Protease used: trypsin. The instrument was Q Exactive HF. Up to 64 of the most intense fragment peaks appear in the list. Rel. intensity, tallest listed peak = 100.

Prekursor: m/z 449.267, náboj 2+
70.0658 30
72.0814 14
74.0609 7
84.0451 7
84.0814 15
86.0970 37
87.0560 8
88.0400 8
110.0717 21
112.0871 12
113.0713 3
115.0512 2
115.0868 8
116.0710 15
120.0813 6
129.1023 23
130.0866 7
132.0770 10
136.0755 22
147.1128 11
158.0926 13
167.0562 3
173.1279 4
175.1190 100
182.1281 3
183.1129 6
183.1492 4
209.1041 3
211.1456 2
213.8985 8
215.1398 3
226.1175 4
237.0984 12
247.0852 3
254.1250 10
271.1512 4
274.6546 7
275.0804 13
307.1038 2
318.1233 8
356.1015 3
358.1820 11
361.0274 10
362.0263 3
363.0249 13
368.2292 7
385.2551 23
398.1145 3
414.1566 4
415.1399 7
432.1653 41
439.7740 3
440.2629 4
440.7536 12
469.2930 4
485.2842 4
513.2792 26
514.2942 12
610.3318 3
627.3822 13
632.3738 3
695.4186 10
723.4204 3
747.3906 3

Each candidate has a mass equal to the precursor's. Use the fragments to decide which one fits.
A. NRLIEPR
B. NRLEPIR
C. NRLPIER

NRLEPIR, labeled B. How many b and y ions does each candidate match? 5 for A, 8 for B and 5 for C.

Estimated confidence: 98%
Matched peaks:
mz,ion
70.0658,immonium P
84.0451,immonium E-H2O
86.0970,immonium L/I
87.0560,a(1)
112.0871,immonium R-NH3
158.0926,y(1)-NH3
175.1190,y(1)
183.1492,internal-PI-CO
211.1456,internal-PI
254.1250,b(2)-NH3
271.1512,b(2)
368.2292,y(3)-NH3
385.2551,y(3)
440.2629,parent-H2O 2+
440.7536,parent-NH3 2+
485.2842,a(4)
513.2792,b(4)
514.2942,y(4)
610.3318,b(5)
627.3822,y(5)
695.4186,a(6)
723.4204,b(6)